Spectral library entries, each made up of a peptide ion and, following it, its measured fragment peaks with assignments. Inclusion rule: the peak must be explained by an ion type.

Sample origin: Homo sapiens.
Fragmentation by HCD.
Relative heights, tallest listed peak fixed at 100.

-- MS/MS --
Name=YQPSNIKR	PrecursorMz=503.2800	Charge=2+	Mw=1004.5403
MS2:
136.08: 39 "imm Y"
175.12: 5 "y1"
264.14: 2 "a2"
275.10: 10 "b2-NH3"
292.13: 19 "b2"
299.13: 1 "int PSN"
303.22: 1 "y2"
357.72: 18 "y6^2"
412.22: 1 "int PSNI"
412.74: 3 "y7-H2O^2"
413.24: 5 "y7-NH3^2"
530.34: 2 "y4"
617.38: 4 "y5"
696.42: 2 "y6-H2O"
697.40: 4 "y6-NH3"
714.43: 100 "y6"
825.46: 1 "y7-NH3"
Conf.: 99%

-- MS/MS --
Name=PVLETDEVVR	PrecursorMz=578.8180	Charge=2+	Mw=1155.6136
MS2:
102.06: 4 "imm E"
169.13: 100 "a2"
175.12: 16 "y1"
185.17: 5 "int VL-CO"
197.13: 58 "b2"
201.12: 4 "int EV-CO"
213.16: 2 "int VL"
215.14: 4 "int LE-CO"
217.08: 2 "int TD"
229.12: 2 "int EV"
243.13: 6 "int LE"
274.19: 2 "y2"
310.21: 9 "b3"
373.26: 5 "y3"
439.26: 4 "b4"
475.17: 1 "int ETDE"
502.30: 17 "y4"
617.33: 6 "y5"
718.38: 28 "y6"
847.42: 35 "y7"
942.50: 3 "y8-H2O"
960.50: 81 "y8"
1059.57: 15 "y9"
Conf.: 99%

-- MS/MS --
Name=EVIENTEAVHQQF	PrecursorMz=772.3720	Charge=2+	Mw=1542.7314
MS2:
110.07: 13 "imm H"
120.08: 7 "imm F"
166.09: 9 "y1"
185.16: 4 "int VI-CO"
201.12: 100 "a2"
211.11: 19 "b2-H2O"
213.16: 3 "int VI"
215.14: 19 "int IE-CO"
216.10: 15 "int NT"
226.08: 4 "int EN-H2O"
229.12: 92 "b2"
237.13: 6 "int VH"
243.13: 34 "int IE"
244.09: 6 "int EN"
257.12: 4 "int QQ"
266.12: 31 "int HQ"
276.13: 6 "y2-H2O"
277.12: 5 "y2-NH3"
308.17: 6 "int AVH"
324.19: 19 "b3-H2O"
327.13: 9 "int ENT-H2O"
342.20: 14 "b3"
345.14: 6 "int ENT"
357.18: 10 "int IEN"
365.19: 7 "int VHQ"
394.18: 12 "int HQQ"
404.19: 13 "y3-H2O"
405.18: 7 "y3-NH3"
416.18: 5 "int NTEA"
422.20: 7 "y3"
436.23: 7 "int AVHQ"
437.22: 5 "int EAVH"
458.22: 3 "int IENT"
471.25: 6 "b4"
493.25: 4 "int VHQQ"
542.23: 9 "y4-NH3"
559.26: 70 "y4"
641.30: 7 "y5-NH3"
658.33: 18 "y5"
712.34: 6 "y6-NH3"
729.37: 25 "y6"
840.40: 8 "y7-H2O"
858.41: 20 "y7"
942.43: 5 "y8-NH3"
959.46: 19 "y8"
1055.49: 6 "y9-H2O"
1056.48: 19 "y9-NH3"
1073.50: 33 "y9"
1184.53: 12 "y10-H2O"
1185.53: 16 "y10-NH3"
1202.54: 28 "y10"
1315.62: 12 "y11"
Conf.: 99%

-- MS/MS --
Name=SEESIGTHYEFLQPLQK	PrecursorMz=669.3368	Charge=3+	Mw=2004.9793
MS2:
120.08: 10 "imm F"
129.10: 4 "y1-H2O"
130.09: 3 "y1-NH3"
136.08: 4 "imm Y"
147.11: 6 "y1"
183.15: 3 "int PL-CO"
189.09: 68 "a2"
199.07: 14 "b2-H2O"
211.15: 2 "int PL"
217.08: 100 "b2"
258.15: 4 "y2-NH3"
261.16: 3 "int FL"
275.17: 5 "y2"
339.20: 12 "int LQP"
346.13: 11 "b3"
415.15: 15 "b4-H2O"
433.16: 5 "b4"
467.30: 4 "y4-H2O"
485.31: 56 "y4"
528.23: 4 "b5-H2O"
596.34: 15 "y5-NH3"
613.36: 3 "y5"
726.45: 5 "y6"
830.94: 15 "y14^2"
873.52: 12 "y7"
895.46: 18 "y15^2"
895.96: 27 "y15^2 M+1"
1002.57: 6 "y8"
Conf.: 99%